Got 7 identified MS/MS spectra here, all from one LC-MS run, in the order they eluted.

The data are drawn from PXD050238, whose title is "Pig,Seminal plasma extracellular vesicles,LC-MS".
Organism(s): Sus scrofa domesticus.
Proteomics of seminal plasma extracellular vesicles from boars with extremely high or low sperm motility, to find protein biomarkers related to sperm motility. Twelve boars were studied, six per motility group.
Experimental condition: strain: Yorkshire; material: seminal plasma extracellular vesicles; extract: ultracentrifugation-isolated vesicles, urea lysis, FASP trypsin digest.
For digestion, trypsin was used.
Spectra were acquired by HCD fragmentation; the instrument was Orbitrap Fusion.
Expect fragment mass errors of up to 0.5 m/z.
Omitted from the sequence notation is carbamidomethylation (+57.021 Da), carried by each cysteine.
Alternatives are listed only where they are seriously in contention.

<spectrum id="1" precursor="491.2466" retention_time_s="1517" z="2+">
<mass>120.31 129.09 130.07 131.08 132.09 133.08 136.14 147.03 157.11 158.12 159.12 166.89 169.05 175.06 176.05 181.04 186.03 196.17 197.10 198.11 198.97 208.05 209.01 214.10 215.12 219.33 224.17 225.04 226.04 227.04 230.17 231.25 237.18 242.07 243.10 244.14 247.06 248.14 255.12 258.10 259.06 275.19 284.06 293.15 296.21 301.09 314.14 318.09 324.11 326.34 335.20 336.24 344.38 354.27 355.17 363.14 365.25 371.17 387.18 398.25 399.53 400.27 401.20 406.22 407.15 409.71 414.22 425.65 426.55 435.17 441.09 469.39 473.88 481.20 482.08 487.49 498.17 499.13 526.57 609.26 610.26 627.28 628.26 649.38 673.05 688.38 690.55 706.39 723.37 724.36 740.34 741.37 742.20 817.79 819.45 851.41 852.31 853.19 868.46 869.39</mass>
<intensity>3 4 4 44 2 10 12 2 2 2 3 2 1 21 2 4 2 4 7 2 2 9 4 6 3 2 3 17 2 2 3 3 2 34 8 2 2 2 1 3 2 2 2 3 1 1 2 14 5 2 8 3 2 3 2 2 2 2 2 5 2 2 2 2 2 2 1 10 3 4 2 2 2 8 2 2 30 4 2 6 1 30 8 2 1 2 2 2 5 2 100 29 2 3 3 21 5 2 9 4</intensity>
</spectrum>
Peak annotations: 136.14 -> imm. Y | 158.12 -> y_1-NH3 | 175.06 -> y_1 | 214.10 -> a_2 | 224.17 -> b_2-H2O | 225.04 -> b_2-NH3 | 242.07 -> b_2 | 318.09 -> y_2-NH3 | 335.20 -> y_2 | 425.65 -> y_6-H2O²⁺ | 481.20 -> y_3-NH3 | 482.08 -> y_3-NH3 13C | 498.17 -> y_3 | 499.13 -> y_3 13C | 609.26 -> y_4-H2O | 627.28 -> y_4 | 628.26 -> y_4 13C | 723.37 -> y_5-NH3 | 724.36 -> y_5-NH3 13C | 740.34 -> y_5 | 741.37 -> y_5 13C | 851.41 -> y_6-NH3 | 852.31 -> y_6-NH3 13C | 868.46 -> y_6 | 869.39 -> y_6 13C
Proposed peptide: LQLEYCR
Confidence in the match: 0.99

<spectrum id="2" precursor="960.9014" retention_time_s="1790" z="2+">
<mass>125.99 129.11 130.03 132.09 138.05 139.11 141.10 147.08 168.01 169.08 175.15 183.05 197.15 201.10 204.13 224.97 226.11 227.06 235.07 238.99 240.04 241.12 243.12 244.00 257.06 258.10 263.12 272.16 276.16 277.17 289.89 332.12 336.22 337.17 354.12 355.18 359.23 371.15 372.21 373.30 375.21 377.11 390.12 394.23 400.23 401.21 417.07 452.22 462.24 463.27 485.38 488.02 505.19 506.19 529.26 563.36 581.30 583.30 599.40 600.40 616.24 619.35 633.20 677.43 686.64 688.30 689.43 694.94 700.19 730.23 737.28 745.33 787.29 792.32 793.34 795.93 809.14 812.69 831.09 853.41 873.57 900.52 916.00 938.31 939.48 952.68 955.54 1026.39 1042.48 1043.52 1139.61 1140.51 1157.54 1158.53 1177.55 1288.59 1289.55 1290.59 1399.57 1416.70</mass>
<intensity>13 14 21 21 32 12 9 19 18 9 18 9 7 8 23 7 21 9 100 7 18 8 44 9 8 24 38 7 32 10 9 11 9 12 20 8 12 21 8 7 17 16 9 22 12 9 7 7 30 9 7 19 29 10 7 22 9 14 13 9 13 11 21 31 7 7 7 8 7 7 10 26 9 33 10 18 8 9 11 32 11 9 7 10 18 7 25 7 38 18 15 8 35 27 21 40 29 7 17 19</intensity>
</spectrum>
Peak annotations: 129.11 -> y_1-H2O | 147.08 -> y_1 | 235.07 -> a_2 | 263.12 -> b_2 | 276.16 -> y_2 | 359.23 -> b_3-H2O | 375.21 -> y_3 | 377.11 -> b_3 | 462.24 -> y_4 | 463.27 -> y_4 13C | 505.19 -> b_4 | 506.19 -> b_4 13C | 563.36 -> y_5 | 616.24 -> b_5-NH3 | 633.20 -> b_5 | 677.43 -> y_6 | 792.32 -> y_7 | 793.34 -> y_7 13C | 955.54 -> y_8 | 1042.48 -> y_9 | 1043.52 -> y_9 13C | 1157.54 -> y_10 | 1158.53 -> y_10 13C | 1288.59 -> y_11 | 1289.55 -> y_11 13C | 1399.57 -> y_12-NH3 | 1416.70 -> y_12
Proposed peptide: DFNQQMDSYDNTSVEK
Confidence in the match: 0.99

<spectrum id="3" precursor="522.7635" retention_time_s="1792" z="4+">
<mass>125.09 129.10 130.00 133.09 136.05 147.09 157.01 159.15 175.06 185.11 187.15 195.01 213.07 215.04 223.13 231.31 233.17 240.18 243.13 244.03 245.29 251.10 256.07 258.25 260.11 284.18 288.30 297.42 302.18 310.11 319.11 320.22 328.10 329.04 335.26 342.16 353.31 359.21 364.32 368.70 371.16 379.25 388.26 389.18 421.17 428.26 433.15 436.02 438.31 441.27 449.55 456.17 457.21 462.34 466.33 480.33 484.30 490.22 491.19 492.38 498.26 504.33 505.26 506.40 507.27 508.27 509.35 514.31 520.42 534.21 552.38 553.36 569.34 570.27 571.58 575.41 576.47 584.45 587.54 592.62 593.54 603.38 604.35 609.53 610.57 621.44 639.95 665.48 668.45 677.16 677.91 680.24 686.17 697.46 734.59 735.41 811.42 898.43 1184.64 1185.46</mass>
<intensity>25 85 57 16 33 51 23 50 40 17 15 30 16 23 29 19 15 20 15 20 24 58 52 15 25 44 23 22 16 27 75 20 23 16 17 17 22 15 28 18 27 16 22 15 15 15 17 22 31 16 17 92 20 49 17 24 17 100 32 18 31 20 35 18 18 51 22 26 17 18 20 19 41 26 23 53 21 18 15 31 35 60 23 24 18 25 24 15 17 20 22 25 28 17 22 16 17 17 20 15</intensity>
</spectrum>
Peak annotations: 129.10 -> y_1-H2O | 147.09 -> y_1 | 159.15 -> imm. W | 319.11 -> y_3 | 371.16 -> b_3 | 456.17 -> y_4 | 457.21 -> y_4 13C | 490.22 -> y_13³⁺ or b_4-H2O | 508.27 -> b_4 | 509.35 -> b_4 13C | 569.34 -> y_5 | 592.62 -> y_11²⁺ | 603.38 -> b_5-H2O | 621.44 -> b_5 | 697.46 -> y_6 | 734.59 -> y_13²⁺ | 811.42 -> y_7 | 898.43 -> y_8
Proposed peptide: EKLHIPWGDNSNQLHGDK
Confidence in the match: 0.99

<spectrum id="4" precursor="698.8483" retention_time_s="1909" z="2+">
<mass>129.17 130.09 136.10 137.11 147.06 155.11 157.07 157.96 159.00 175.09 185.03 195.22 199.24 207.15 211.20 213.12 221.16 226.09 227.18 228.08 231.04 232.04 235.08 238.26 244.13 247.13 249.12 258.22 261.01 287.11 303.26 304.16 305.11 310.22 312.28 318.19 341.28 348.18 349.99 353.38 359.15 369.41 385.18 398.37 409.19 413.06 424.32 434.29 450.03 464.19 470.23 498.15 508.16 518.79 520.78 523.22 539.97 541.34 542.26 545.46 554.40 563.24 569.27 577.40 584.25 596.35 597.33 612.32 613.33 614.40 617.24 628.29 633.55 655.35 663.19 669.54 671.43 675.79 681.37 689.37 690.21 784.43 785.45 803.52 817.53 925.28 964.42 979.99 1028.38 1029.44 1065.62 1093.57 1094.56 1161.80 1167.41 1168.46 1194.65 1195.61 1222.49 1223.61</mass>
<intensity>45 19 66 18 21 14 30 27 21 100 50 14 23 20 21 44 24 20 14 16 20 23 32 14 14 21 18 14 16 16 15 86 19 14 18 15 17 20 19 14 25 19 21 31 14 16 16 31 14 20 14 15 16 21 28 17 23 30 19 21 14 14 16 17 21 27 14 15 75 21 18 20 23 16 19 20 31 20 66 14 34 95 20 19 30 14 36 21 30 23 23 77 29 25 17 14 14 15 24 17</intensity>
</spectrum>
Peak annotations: 157.07 -> y_1-H2O | 175.09 -> y_1 | 185.03 -> a_2 | 195.22 -> b_2-H2O | 213.12 -> b_2 | 287.11 -> y_2-NH3 | 304.16 -> y_2 | 341.28 -> a_3 | 470.23 -> a_4 | 563.24 -> y_4-NH3 | 596.35 -> b_5-NH3 | 597.33 -> b_5-NH3 13C | 613.33 -> b_5 | 614.40 -> b_5 13C | 690.21 -> precursor-H2O²⁺ | 784.43 -> y_6 | 785.45 -> y_6 13C | 964.42 -> b_8 | 1028.38 -> y_8 | 1029.44 -> y_8 13C | 1093.57 -> b_9 | 1094.56 -> b_9 13C | 1222.49 -> b_10 | 1223.61 -> b_10 13C
Proposed peptide: VLREDGFFEER
Confidence in the match: 0.99

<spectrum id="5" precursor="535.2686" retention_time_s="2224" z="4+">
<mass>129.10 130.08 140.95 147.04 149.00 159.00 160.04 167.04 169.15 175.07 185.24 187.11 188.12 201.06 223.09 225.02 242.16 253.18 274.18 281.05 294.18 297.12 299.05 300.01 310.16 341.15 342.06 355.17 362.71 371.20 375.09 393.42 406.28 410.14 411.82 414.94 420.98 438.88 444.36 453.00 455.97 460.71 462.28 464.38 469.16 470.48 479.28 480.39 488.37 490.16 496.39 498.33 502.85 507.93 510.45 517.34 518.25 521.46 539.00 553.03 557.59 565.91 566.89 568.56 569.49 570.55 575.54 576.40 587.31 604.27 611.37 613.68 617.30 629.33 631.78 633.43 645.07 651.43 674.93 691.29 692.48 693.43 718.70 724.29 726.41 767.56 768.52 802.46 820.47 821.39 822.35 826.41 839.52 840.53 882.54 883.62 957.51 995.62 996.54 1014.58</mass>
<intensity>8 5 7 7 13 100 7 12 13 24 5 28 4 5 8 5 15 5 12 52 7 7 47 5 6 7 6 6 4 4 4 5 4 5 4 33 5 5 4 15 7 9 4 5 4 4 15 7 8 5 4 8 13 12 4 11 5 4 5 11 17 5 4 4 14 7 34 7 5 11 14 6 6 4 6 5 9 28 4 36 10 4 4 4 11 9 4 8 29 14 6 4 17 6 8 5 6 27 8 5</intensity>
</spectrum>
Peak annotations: 159.00 -> a_2 | 169.15 -> b_2-H2O | 175.07 -> y_1 | 187.11 -> b_2 | 274.18 -> y_5²⁺ | 479.28 -> y_9²⁺ | 507.93 -> y_10²⁺ | 557.59 -> y_11²⁺ | 575.54 -> y_16³⁺ | 604.27 -> y_6 | 691.29 -> y_7 | 692.48 -> y_7 13C | 724.29 -> b_13²⁺ | 820.47 -> y_8 | 821.39 -> y_8 13C
Proposed peptide: SVIDLRPEDVGHESGSLGDR
Confidence in the match: 0.99

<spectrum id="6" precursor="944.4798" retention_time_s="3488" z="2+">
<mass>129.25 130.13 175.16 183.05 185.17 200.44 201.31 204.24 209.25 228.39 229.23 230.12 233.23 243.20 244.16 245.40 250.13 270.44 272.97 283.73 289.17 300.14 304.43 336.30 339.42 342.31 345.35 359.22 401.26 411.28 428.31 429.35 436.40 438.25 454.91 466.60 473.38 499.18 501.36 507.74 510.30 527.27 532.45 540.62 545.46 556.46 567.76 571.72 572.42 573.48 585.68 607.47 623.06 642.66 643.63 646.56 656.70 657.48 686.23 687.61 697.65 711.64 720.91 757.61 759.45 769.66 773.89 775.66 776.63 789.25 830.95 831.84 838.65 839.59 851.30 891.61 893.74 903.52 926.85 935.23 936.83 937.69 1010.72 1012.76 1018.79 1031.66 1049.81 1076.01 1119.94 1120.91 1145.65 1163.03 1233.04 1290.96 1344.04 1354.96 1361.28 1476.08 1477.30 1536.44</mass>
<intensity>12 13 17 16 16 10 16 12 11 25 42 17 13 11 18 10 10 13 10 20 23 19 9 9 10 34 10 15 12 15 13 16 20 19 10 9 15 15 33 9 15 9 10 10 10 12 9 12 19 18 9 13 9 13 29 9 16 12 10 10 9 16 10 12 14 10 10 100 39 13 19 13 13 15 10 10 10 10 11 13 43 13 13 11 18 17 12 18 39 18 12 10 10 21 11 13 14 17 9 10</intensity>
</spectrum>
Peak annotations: 175.16 -> y_1 | 201.31 -> a_2 | 229.23 -> b_2 | 289.17 -> y_2 | 342.31 -> b_3 | 436.40 -> y_3 | 532.45 -> y_4-NH3 | 769.66 -> b_7 | 775.66 -> y_6 | 776.63 -> y_6 13C | 1018.79 -> y_8 | 1119.94 -> y_9 | 1120.91 -> y_9 13C
Proposed peptide: VELADQLTQDPELFNR
Confidence in the match: 0.99

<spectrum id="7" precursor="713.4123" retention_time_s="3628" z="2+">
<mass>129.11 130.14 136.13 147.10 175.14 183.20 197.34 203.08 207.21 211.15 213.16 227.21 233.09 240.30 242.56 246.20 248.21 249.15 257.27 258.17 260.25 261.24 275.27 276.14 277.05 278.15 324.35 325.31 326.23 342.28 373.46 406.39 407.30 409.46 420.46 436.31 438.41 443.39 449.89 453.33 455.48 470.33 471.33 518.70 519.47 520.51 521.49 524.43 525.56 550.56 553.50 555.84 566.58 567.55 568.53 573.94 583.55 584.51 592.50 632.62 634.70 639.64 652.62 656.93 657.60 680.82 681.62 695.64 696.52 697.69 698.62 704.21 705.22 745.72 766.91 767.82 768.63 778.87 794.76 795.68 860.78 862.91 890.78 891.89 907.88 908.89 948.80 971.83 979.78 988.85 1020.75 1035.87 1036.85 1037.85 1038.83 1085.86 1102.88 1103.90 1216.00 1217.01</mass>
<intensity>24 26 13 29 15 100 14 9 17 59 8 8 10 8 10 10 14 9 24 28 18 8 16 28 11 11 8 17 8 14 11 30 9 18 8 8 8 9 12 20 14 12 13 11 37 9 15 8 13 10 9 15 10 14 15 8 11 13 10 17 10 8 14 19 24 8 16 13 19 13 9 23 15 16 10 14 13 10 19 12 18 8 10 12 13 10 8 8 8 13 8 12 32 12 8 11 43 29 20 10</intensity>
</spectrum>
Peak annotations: 183.20 -> a_2 | 211.15 -> b_2 | 275.27 -> y_2 | 324.35 -> b_3 | 373.46 -> y_6²⁺ | 406.39 -> y_3 | 407.30 -> y_3 13C | 420.46 -> b_4-H2O | 438.41 -> b_4 | 519.47 -> y_4 | 520.51 -> y_4 13C | 566.58 -> b_5 | 632.62 -> y_5 | 681.62 -> b_6 | 745.72 -> y_6 | 794.76 -> b_7 | 795.68 -> b_7 13C | 860.78 -> y_7 | 890.78 -> b_8-NH3 | 907.88 -> b_8 | 971.83 -> y_8-NH3 | 988.85 -> y_8 | 1020.75 -> b_9 | 1102.88 -> y_9 | 1103.90 -> y_9 13C | 1216.00 -> y_10 | 1217.01 -> y_10 13C
Proposed peptide: LPINQDLLLMQK
Confidence in the match: 0.99